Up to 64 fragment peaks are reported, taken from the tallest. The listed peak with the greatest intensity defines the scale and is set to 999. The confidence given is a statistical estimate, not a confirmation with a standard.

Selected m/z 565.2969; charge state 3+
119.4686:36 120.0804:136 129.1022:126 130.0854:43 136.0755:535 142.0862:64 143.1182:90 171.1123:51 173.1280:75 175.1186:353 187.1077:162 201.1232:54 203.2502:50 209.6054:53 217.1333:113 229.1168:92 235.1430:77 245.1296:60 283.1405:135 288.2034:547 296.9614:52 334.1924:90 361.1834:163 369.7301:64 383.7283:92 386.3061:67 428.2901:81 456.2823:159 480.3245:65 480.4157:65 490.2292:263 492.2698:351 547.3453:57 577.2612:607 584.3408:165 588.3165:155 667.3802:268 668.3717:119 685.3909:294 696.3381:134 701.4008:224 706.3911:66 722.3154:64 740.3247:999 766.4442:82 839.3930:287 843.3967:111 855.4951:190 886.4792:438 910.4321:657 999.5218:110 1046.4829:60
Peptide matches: {"K(+58.01)LGVQTVAVYSEADR": "70%", "other": "30%"}
Measured neutral mass: 1692.869 Da
Assignments:
* 136.0755 = Y immonium
* 142.0862 = b(2)-NH3++
* 143.1182 = internal LG-CO
* 171.1123 = internal LG
* 173.1280 = internal TV-CO
* 175.1186 = y(1)
* 201.1232 = internal TV
* 334.1924 = b(6)-H2O++
* 361.1834 = y(3)
* 383.7283 = b(7)-H2O++
* 428.2901 = a(4)
* 456.2823 = b(4)
* 490.2292 = y(4)
* 577.2612 = y(5)
* 584.3408 = b(5)
* 667.3802 = b(6)-H2O
* 668.3717 = b(6)-NH3
* 685.3909 = b(6)
* 722.3154 = y(6)-H2O
* 740.3247 = y(6)
* 766.4442 = b(7)-H2O
* 839.3930 = y(7)
* 855.4951 = b(8)
* 910.4321 = y(8)

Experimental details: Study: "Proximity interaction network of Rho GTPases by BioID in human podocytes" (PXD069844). The specimen is from Homo sapiens. Recorded for this sample: material: immortalized podocytes, streptavidin pulldown. For digestion, trypsin was used. Data were collected on Orbitrap Fusion.